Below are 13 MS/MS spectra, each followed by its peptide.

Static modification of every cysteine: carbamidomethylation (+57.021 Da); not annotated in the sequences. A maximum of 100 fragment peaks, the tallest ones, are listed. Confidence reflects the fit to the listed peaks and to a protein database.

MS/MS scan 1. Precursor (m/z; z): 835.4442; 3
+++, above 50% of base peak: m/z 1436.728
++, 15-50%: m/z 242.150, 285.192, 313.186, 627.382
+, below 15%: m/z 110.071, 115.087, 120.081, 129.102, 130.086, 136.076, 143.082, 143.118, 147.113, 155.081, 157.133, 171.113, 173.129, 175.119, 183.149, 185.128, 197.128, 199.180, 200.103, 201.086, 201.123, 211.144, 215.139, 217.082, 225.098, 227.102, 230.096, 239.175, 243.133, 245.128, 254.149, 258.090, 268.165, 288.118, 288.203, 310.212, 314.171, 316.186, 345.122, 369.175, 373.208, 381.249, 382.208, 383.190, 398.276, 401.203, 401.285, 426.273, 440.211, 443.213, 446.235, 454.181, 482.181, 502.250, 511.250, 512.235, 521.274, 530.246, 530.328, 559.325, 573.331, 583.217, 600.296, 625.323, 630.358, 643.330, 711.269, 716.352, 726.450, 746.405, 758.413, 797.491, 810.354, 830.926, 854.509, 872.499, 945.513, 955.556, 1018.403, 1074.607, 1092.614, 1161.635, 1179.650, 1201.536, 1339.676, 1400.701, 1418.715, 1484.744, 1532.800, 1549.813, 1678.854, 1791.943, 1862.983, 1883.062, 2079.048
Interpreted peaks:
1436.728,y13
242.150,b3
313.186,b4
285.192,a4
627.382,y5
1418.715,y13-H2O
171.113,b2
288.118,internal-SEA
854.509,y8
955.556,y9
175.119,y1
1549.813,y14
200.103,internal-GAA
185.128,internal-AI
157.133,internal-AI-CO
1092.614,y10
398.276,a5
1179.650,y11
314.171,internal-EAL
243.133,internal-LE
1339.676,y12
401.203,internal-AISE
197.128,internal-VP
268.165,internal-AVP
110.071,imm(H)
258.090,internal-PC
217.082,internal-SE
401.285,y3
2079.048,y19
726.450,y6
211.144,internal-IP
1678.854,y15
1791.943,y16
1161.635,y11-H2O
215.139,internal-LE-CO
345.122,internal-PCS
443.213,internal-EALE
201.123,internal-IS
1862.983,y17
183.149,internal-IP-CO
482.181,internal-PCSH
288.203,y2
1074.607,y10-H2O
426.273,b5
225.098,internal-SH
201.086,internal-EA
797.491,y7
115.087,internal-AA-CO
230.096,internal-PC-CO
227.102,internal-PE
173.129,internal-IS-CO
143.118,a2
1532.800,y14-NH3
830.926,y15-H2O^2
143.082,internal-AA
530.328,y4
Interpretation: LGAAISEALEIPCSHTGAVPEILR [0.99]

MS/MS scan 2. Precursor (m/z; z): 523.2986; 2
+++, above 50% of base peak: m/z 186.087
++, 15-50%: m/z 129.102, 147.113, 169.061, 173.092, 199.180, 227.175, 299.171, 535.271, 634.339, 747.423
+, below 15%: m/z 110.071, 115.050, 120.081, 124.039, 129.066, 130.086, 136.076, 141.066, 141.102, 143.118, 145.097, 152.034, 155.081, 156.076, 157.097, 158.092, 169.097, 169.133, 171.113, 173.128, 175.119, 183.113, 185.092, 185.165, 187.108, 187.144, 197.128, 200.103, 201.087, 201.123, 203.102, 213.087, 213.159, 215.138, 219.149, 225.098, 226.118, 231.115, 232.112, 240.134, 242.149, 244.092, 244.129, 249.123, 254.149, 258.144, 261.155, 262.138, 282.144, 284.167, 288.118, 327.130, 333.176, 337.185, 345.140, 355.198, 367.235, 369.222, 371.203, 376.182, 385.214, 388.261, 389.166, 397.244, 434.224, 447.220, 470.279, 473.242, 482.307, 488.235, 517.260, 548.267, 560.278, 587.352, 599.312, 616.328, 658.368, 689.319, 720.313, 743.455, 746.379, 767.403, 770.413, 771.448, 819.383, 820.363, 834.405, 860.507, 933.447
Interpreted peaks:
186.087,b2
199.180,internal-II-CO
169.061,b2-NH3
129.102,y1-H2O
634.339,y6
747.423,y7
227.175,internal-II
535.271,y5
147.113,y1
173.092,internal-TA
299.171,b3
860.507,y8
185.165,internal-IV-CO
262.138,y2
434.224,y4
130.086,y1-NH3
333.176,y3
213.159,internal-IV
201.123,internal-VT
389.166,internal-TTAD
155.081,internal-TA-H2O
158.092,a2
288.118,internal-TAD
244.129,y2-H2O
185.092,internal-TT-H2O
145.097,internal-TA-CO
282.144,b3-NH3
203.102,internal-TT
183.113,internal-VT-H2O
616.328,y6-H2O
242.149,internal-QI
173.128,internal-VT-CO
517.260,y5-H2O
Interpretation: GQIIVTTADK [0.99]

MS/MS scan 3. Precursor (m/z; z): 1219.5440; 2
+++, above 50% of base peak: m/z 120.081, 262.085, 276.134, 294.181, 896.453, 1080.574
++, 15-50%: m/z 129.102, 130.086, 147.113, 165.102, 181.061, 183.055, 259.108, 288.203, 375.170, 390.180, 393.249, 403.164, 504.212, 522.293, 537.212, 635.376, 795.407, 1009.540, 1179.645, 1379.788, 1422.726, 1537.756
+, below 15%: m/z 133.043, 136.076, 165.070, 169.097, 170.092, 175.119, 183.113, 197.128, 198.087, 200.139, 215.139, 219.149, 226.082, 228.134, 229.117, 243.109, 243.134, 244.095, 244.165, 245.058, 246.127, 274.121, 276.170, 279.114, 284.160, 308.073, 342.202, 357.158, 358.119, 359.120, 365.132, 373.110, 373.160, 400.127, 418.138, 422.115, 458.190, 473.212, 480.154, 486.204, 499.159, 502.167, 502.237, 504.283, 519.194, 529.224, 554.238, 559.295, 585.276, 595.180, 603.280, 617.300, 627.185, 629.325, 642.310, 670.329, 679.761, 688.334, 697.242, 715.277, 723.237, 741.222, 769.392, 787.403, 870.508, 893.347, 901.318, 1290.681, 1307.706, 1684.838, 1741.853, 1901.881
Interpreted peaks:
120.081,imm(F)
1080.574,y9
294.181,y2
896.453,y7
276.134,b2
262.085,internal-NM[Oxidation]
795.407,y6
1009.540,y8
393.249,y3
390.180,b3
522.293,y4
147.113,y1
129.102,y1-H2O
403.164,internal-CLE
1179.645,y10
635.376,y5
537.212,b4
1537.756,y13
504.212,internal-TCLE
259.108,b2-NH3
375.170,internal-LTC
1422.726,y12
130.086,y1-NH3
1307.706,y11
274.121,internal-CL
504.283,y4-H2O
133.043,imm(C(cam))
422.115,internal-NM[Oxidation]C
480.154,internal-CGFD
200.139,internal-QV-CO
308.073,internal-M[Oxidation]C
342.202,internal-LEV
276.170,y2-H2O
1741.853,y15
246.127,internal-CL-CO
243.109,internal-QN
228.134,internal-QV
243.134,internal-LE
359.120,internal-DDQ
357.158,internal-LTC-H2O
1290.681,y11-NH3
1684.838,y14
473.212,b4-CH4SO
215.139,internal-LT
229.117,internal-EV
197.128,internal-LT-H2O
697.242,b5
458.190,internal-DDQV
1901.881,y16
Interpretation: FQNM[Oxidation]CGFDDQVALTCLEVFK [0.99]

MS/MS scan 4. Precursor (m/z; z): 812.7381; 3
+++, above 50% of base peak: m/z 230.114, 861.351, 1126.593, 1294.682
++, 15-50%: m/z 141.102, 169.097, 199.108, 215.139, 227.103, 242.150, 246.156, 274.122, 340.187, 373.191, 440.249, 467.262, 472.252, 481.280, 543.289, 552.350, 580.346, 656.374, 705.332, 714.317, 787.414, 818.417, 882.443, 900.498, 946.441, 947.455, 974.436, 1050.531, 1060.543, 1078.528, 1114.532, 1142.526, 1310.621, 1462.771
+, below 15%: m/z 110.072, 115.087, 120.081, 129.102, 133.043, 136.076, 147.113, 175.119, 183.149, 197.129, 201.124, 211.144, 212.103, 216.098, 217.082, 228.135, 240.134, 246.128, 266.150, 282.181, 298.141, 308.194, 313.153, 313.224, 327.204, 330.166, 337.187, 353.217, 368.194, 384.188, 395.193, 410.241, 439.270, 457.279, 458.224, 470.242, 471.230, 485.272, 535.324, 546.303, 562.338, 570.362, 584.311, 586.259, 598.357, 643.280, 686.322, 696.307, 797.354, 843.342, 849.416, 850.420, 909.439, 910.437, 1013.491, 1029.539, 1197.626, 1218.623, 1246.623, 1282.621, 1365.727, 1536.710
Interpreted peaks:
1126.593,y10
861.351,b9
1294.682,y12
227.103,internal-PE
974.436,b10
714.317,b8
787.414,y7
1142.526,b12
947.455,b19^2
543.289,y5
472.252,y4
169.097,internal-PA
656.374,y6
900.498,y8
1462.771,y14
340.187,internal-PEI
246.156,y2
141.102,internal-PA-CO
1078.528,b12-CH4SO
1114.532,a12
199.108,internal-PE-CO
946.441,a10
1310.621,b14
175.119,y1
643.280,b7
1029.539,y9
337.187,internal-PAPA
395.193,internal-PAPE
910.437,b10-CH4SO
797.354,b9-CH4SO
1282.621,a14
1365.727,y13
1197.626,y11
1246.623,b14-CH4SO
211.144,internal-LP
266.150,internal-PAP
240.134,internal-APA
1536.710,b16
586.259,b6
471.230,internal-PEIM
183.149,internal-LP-CO
686.322,a8
282.181,internal-LPA
584.311,internal-PEIML
843.342,b9-H2O
696.307,b8-H2O
298.141,internal-APE
Interpretation: RGGGEEGAM[Oxidation]LPAPAPEIMLAPEAR [0.99]

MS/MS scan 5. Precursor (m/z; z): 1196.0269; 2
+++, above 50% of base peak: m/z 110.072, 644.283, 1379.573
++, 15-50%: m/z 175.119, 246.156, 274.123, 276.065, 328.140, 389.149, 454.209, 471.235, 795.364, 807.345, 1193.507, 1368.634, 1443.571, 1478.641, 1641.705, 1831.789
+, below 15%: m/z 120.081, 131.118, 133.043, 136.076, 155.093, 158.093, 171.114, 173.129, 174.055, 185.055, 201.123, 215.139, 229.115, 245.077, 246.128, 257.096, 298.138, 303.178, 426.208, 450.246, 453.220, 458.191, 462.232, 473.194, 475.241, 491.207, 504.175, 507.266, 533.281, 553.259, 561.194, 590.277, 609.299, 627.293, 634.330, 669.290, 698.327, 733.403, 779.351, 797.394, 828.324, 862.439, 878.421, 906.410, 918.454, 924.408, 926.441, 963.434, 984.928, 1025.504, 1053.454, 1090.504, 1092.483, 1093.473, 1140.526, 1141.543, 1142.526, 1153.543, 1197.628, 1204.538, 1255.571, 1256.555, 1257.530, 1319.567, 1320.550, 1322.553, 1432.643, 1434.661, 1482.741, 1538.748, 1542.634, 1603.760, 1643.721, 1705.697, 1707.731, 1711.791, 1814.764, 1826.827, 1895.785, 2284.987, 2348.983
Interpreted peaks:
389.149,b3
175.119,y1
274.123,b2
1025.504,y8-CH4SO
1538.748,y13-CH4SO
634.330,y5-CH4SO
698.327,y5
733.403,y6-CH4SO
450.246,y3
1432.643,y11
797.394,y6
1140.526,y9-CH4SO
303.178,y2
136.076,imm(Y)
862.439,y7-CH4SO
926.441,y7
120.081,imm(F)
133.043,imm(C(cam))
1204.538,y9
1319.567,y10
533.281,y4-CH4SO
246.128,a2
158.093,y1-NH3
828.324,b8-H2O
Interpretation: ICDLDGDGLLDDYEVTM[Oxidation]FQR [0.90]

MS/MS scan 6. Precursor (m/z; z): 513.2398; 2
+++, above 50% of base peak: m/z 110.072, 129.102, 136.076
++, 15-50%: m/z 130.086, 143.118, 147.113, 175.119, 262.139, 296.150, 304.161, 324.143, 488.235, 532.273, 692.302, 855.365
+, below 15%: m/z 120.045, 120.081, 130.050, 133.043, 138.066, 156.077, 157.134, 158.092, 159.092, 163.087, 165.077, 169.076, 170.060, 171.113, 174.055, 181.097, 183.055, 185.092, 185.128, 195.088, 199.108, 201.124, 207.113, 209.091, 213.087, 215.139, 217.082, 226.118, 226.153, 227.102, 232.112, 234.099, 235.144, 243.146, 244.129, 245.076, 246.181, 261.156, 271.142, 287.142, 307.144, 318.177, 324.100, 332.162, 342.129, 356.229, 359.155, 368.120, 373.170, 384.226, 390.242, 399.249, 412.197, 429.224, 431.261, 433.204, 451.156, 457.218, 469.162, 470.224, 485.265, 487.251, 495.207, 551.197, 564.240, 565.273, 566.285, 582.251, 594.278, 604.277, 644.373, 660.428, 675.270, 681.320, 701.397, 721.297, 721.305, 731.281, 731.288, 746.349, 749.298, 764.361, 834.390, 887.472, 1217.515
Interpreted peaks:
136.076,imm(Y)
143.118,a2
855.365,y6
692.302,y5
532.273,y4
175.119,y1
304.161,y2
171.113,b2
433.204,y3
158.092,y1-NH3
133.043,imm(C(cam))
675.270,y5-NH3
Interpretation: AVYCVEER [0.99]

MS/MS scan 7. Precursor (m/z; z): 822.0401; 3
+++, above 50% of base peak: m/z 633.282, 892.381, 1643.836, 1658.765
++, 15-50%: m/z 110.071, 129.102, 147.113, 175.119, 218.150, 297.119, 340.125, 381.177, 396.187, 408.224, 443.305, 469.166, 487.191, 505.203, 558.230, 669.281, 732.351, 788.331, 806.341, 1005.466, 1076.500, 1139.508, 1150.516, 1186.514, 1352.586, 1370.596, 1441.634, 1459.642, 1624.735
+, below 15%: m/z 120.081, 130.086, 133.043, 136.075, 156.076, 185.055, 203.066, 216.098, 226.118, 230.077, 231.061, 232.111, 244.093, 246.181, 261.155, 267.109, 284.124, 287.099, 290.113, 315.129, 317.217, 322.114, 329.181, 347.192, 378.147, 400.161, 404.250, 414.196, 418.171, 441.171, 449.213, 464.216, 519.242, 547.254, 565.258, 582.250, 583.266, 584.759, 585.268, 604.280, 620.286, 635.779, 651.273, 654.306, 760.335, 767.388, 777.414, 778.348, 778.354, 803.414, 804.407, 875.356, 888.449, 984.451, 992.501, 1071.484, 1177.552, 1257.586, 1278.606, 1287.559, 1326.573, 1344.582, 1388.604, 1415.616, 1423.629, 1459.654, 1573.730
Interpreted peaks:
633.282,y7
1658.765,y17
892.381,y9
1370.596,b13-H2O
1441.634,b14-H2O
732.351,y8
110.071,imm(H)
469.166,b4
129.102,y1-H2O
147.113,y1
1005.466,y10
806.341,b7
788.331,b7-H2O
1186.514,b11
1459.642,b14
340.125,b3
218.150,y2
381.177,internal-PPAD
1076.500,y11
669.281,b6
651.273,b6-H2O
130.086,y1-NH3
582.250,b5
322.114,b3-H2O
1388.604,b13
133.043,imm(C(cam))
329.181,y3-H2O
347.192,y3
230.077,internal-GGD
1177.552,y12
1287.559,b12
284.124,internal-PAD
267.109,internal-HE
185.055,b2-H2O
519.242,y5
441.171,a4
287.099,internal-GGGD
203.066,b2
1071.484,b10
1278.606,y13
584.759,b11-H2O^2
778.348,a7
875.356,y9-NH3
Interpretation: SDHELSHPPADTTALCVGGGDEAK [0.99]

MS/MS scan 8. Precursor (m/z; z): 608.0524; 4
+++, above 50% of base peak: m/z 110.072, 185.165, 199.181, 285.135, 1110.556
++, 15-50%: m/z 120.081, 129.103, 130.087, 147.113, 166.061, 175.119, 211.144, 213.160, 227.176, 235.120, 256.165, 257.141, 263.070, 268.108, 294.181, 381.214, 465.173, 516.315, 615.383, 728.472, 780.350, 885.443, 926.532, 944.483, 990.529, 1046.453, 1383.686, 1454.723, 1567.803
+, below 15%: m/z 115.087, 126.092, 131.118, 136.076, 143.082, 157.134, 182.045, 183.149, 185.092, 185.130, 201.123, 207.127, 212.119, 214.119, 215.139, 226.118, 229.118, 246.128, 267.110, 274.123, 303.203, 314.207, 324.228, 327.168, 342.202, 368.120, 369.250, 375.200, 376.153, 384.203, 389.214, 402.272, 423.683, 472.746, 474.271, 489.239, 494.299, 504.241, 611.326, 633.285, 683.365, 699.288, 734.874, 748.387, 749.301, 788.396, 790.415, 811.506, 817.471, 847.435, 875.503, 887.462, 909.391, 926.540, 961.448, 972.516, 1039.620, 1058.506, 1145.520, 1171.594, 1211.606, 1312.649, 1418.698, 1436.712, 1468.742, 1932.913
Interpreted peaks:
110.072,imm(H)
185.165,a2
465.173,internal-PHDD
1046.453,y8
147.113,y1
129.103,y1-H2O
120.081,imm(F)
130.087,y1-NH3
213.160,b2
780.350,y6
384.203,internal-VFH
368.120,internal-HDD
1932.913,y16
909.391,y7
683.365,b12-H2O^2
389.214,y3
1058.506,b9
324.228,internal-PLL
1145.520,y9
1468.742,y12
961.448,b8
504.241,y4
734.874,y12^2
1171.594,b10
633.285,y5
Interpretation: LVFHPHDDPLLVHEFEDNQK [0.99]

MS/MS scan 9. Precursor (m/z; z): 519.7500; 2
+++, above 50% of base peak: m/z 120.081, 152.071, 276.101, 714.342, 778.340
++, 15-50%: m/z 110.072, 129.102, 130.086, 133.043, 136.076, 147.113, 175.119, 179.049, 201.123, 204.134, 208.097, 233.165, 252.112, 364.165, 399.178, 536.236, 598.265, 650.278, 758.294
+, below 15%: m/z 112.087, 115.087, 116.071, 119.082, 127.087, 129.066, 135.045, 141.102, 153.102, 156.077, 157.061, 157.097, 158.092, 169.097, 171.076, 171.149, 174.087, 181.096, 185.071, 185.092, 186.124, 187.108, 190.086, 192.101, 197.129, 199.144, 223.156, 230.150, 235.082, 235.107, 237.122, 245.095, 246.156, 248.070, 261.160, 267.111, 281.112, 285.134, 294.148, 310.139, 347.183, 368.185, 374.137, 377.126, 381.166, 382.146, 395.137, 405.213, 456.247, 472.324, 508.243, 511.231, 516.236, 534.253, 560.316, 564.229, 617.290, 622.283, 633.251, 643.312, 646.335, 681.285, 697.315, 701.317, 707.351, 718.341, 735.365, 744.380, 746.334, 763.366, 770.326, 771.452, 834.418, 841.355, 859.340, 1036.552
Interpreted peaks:
120.081,imm(F)
778.340,y7
714.342,y7-CH4SO
233.165,a2
129.102,y1-H2O
147.113,y1
130.086,y1-NH3
204.134,y2
534.253,y5
681.285,y6
617.290,y6-CH4SO
511.231,prec-NH3^2
405.213,y4
186.124,y2-H2O
374.137,internal-PM[Oxidation]E
261.160,b2
516.236,y5-H2O
187.108,y2-NH3
Interpretation: FIPM[Oxidation]ESNGK [0.99]

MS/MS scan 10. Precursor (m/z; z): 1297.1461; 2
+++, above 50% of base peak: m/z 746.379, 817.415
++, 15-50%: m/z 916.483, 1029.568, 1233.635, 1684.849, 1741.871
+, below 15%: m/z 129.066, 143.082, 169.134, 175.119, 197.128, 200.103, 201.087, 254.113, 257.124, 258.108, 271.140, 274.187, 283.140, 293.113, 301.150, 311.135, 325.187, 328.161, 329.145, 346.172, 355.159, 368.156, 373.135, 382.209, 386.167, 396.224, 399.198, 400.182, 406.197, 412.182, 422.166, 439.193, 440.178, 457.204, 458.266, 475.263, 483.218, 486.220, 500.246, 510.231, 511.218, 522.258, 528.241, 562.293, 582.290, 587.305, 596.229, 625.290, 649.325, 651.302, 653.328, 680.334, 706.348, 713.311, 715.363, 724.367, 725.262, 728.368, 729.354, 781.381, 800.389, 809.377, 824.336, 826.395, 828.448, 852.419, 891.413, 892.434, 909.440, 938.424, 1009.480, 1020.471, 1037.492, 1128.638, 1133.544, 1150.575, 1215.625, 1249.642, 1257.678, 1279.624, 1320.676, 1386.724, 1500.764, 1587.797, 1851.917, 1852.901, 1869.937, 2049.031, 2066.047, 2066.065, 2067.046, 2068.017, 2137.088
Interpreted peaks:
746.379,y7
817.415,y8
916.483,y9
1741.871,y17
1029.568,y10
1684.849,y16
528.241,b6
258.108,b3
325.187,internal-PVQ
1128.638,y11
1257.678,y12
2067.046,y20 isotope
440.178,b5-NH3
1852.901,y18-NH3
257.124,internal-GAQ
175.119,y1
457.204,b5
439.193,b5-H2O
329.145,b4
1869.937,y18
2066.047,y20
1386.724,y13
169.134,internal-PV-CO
200.103,internal-AQ
1851.917,y18-H2O
328.161,internal-GAQA
729.354,y7-NH3
396.224,internal-QAPV
852.419,b9
197.128,internal-PV
1500.764,y14
909.440,b10
2049.031,y20-NH3
562.293,y5
301.150,a4
201.087,b2
800.389,y8-NH3
311.135,b4-H2O
724.367,b8
649.325,y6
475.263,y4
510.231,b6-H2O
373.135,internal-NEE
129.066,internal-GA
271.140,internal-AQA
382.209,internal-PVQG
2137.088,y21
386.167,internal-EGAQ
511.218,b6-NH3
728.368,y7-H2O
1587.797,y15
283.140,internal-QGP
625.290,b7
500.246,a6
274.187,y2
706.348,b8-H2O
Interpretation: AEGAQAPVQGPSNEEVIVAPSSSNVR [0.99]

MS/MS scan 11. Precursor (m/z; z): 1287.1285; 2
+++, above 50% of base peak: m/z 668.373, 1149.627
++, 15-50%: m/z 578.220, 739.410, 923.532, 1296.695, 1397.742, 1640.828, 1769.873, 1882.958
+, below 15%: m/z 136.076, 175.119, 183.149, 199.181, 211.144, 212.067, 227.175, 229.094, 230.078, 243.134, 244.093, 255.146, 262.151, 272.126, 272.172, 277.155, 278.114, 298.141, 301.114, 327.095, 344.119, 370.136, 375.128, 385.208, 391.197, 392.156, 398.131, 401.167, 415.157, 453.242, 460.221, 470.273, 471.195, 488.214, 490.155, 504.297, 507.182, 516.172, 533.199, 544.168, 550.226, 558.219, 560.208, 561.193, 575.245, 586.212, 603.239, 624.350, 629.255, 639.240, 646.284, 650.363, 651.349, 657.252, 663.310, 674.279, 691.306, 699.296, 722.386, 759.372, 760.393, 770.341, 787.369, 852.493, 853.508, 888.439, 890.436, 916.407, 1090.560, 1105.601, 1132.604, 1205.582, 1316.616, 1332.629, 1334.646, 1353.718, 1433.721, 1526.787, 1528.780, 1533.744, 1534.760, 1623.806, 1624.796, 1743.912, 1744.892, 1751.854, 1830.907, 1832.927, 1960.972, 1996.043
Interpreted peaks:
1149.627,y11
668.373,y6
739.410,y7
1640.828,y15
1769.873,y16
1397.742,y13
1296.695,y12
1882.958,y17
578.220,b5
923.532,y9
470.273,y4
674.279,b6-NH3
272.172,y2
1526.787,y14
392.156,internal-NNY
415.157,b4
227.175,internal-LL
561.193,b5-NH3
1751.854,y16-H2O
229.094,internal-NN
852.493,y8
199.181,internal-LL-CO
175.119,y1
550.226,a5
398.131,b4-NH3
691.306,b6
136.076,imm(Y)
507.182,internal-DNNY
255.146,y2-NH3
278.114,internal-NY
344.119,internal-DNN
391.197,internal-NYL
787.369,b7-NH3
230.078,internal-DN
1996.043,y18
650.363,y6-H2O
651.349,y6-NH3
298.141,internal-PEA
385.208,internal-EALA
1624.796,y15-NH3 isotope
277.155,internal-YL
916.407,b8-NH3
453.242,y4-NH3
663.310,a6
244.093,internal-EN
1132.604,y11-NH3
560.208,b5-H2O
722.386,y7-NH3
301.114,b3
1623.806,y15-NH3
243.134,internal-LE
Interpretation: ADNNYLLENETFPEALAPTPTPR [0.99]

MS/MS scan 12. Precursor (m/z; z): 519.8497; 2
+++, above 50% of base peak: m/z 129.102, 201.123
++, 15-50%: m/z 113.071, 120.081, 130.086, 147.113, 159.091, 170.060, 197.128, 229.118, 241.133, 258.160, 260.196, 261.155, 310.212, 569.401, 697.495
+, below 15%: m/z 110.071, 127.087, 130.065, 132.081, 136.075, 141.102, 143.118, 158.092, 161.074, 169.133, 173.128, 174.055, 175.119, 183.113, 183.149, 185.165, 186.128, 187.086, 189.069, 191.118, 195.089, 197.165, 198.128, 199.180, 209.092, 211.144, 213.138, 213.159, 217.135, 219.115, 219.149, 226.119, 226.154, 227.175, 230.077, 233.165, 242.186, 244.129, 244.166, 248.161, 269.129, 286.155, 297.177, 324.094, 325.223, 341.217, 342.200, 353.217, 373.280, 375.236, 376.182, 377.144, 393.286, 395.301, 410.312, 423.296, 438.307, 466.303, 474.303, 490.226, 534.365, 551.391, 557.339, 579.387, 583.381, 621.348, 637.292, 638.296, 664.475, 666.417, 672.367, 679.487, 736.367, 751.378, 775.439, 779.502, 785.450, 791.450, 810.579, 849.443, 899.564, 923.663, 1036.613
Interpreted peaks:
129.102,y1-H2O
201.123,a2
147.113,y1
569.401,y5
229.118,b2
310.212,internal-PVL
130.086,y1-NH3
697.495,y6
260.196,y2
438.307,internal-LKPV
242.186,y2-H2O
810.579,y7
423.296,internal-PVLL
373.280,y3
666.417,b6
325.223,internal-KPV
779.502,b7
342.200,b3
923.663,y8
Interpretation: DLLKPVLLK [0.99]

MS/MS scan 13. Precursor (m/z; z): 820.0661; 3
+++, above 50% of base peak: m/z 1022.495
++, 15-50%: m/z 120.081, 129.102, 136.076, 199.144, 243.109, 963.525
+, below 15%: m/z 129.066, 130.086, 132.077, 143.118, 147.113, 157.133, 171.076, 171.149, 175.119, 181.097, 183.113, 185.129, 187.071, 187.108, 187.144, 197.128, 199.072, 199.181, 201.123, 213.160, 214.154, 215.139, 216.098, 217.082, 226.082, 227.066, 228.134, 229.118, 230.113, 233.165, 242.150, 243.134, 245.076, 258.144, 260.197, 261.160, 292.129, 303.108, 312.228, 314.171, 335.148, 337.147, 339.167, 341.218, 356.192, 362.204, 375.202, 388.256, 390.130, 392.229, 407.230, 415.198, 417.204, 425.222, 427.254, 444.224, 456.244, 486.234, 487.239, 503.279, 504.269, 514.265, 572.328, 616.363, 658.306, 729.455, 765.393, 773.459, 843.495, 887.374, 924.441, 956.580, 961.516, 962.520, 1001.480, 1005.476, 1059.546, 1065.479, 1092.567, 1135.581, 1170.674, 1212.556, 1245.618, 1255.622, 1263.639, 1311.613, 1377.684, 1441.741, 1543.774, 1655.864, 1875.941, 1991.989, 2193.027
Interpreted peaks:
129.102,y1-H2O
147.113,y1
843.495,y7
503.279,y4
956.580,y8
616.363,y5
388.256,y3
258.144,y2-NH3
130.086,y1-NH3
143.118,a2
729.455,y6
658.306,b6
887.374,b8
1170.674,y10
Interpretation: GLKDEDNDGENTDVLNLIDLQK [0.90]

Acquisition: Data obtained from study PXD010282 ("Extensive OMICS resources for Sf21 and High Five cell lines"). The study's record names Spodoptera frugiperda and Trichoplusia ni. Peptides were produced with trypsin as the protease. The peak lists were processed by MaxQuant, which moves fragments of known charge to their 1+ m/z.